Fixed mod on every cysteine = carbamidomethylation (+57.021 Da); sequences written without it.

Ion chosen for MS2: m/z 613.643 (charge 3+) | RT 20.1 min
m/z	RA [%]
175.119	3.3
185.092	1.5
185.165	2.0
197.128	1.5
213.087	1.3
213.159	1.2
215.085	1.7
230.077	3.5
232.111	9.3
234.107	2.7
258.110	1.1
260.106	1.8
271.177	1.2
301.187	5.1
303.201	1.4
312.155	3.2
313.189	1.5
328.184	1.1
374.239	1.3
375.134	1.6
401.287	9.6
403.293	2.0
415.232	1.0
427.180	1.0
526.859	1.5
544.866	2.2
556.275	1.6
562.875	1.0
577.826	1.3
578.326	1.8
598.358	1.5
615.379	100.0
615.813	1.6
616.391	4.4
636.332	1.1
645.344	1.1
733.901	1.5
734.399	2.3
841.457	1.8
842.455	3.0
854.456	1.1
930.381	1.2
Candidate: CVDPVDPSKPVMVNPGK, probability 0.90
PTMs: only the fixed ones | Chemical formula: C79H131N21O25S2 | Calculated mass: 1837.9066 Da | Share of listed intensity explained: 11% | Bonds covered: 6 of 16 | Neutral mass: 1837.907 Da | Stretches of unproven order: C1-V2, P4-K9, P10-V11, M12-V13, P15-K17
Explained peaks: 232.111 (a2+), 301.187 (y3+), 260.106 (b2+), 841.457 (y8+), 375.134 (b3+), 645.344 (y6+), 415.232 (y4+)

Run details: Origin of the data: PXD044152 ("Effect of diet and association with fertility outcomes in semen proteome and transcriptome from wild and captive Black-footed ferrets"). Source species: Mustela nigripes. Digestion: trypsin.